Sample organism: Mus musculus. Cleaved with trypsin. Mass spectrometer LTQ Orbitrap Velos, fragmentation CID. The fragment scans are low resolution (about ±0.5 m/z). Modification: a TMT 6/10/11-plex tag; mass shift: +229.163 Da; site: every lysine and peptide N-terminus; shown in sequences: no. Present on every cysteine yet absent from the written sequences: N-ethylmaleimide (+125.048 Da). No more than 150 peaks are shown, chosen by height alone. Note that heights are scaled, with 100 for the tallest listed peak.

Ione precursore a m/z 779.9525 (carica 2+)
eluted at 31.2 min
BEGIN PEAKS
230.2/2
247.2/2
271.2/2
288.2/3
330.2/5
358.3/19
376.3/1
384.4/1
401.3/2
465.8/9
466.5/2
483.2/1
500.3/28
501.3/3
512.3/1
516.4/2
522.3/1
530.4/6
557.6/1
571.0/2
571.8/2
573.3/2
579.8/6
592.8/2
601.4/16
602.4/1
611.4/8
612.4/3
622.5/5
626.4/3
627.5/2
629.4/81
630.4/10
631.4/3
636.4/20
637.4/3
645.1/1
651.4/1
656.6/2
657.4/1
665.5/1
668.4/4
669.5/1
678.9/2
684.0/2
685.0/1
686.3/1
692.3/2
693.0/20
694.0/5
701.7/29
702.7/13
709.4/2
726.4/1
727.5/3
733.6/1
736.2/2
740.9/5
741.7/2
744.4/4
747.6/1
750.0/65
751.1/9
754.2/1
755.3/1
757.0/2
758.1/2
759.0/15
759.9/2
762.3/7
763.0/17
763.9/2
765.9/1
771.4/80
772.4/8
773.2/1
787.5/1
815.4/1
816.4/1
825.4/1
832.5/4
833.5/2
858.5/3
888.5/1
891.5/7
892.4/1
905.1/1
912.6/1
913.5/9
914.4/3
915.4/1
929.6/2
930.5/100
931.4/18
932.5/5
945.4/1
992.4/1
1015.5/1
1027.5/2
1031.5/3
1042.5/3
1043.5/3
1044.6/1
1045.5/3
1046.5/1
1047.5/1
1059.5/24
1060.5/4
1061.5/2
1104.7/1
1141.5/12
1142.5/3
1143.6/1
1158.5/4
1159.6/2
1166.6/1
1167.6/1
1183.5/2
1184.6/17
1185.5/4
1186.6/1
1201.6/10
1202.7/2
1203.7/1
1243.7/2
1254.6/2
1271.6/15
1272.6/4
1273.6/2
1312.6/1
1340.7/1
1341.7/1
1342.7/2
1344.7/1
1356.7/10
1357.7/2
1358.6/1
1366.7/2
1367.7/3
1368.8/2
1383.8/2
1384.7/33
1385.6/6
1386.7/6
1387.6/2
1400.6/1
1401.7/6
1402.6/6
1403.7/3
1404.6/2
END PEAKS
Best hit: QPGRFDEVLIR
Match probability: 0.99
Theoretical neutral mass: 1557.8830 Da; Error: +4.8 ppm; Bonds covered: 8 of 10; Protein match: Unconventional myosin-Ic (Myo1c, Q9WTI7); Position in protein: 633-643
Assignments: 930.5 [b6] | 629.4 [y5] | 1384.7 [b10] | 500.3 [y4] | 1059.5 [b7] | 636.4 [b9^2] | 693.0 [b10^2] | 358.3 [b1] | 931.4 [b6 iso1] | 1184.6 [y10-17] | 601.4 [y10^2] | 1271.6 [b9] | 1141.5 [b8-17] | 1201.6 [y10] | 630.4 [y5 iso1] | 1356.7 [a10] | 913.5 [b6-17] | 465.8 [b6^2] | 611.4 [y5-18] | 891.5 [y7] | 1385.6 [b10 iso1] | 330.2 [a1] | 1158.5 [b8] | 668.4 [b4] | 1185.5 [y10-17 iso1] | 1272.6 [b9 iso1] | 1060.5 [b7 iso1] | 744.4 [y6] | 501.3 [y4 iso1] | 1042.5 [b7-17] | 1142.5 [b8-17 iso1] | 288.2 [y2] | 1031.5 [a7] | 1367.7 [b10-17] | 1043.5 [b7-17 iso1] | 914.4 [b6-17 iso1] | 1159.6 [b8 iso1] | 1183.5 [y10-18] | 1202.7 [y10 iso1] | 1368.8 [b10-17 iso1] | 892.4 [y7 iso1] | 669.5 [b4 iso1]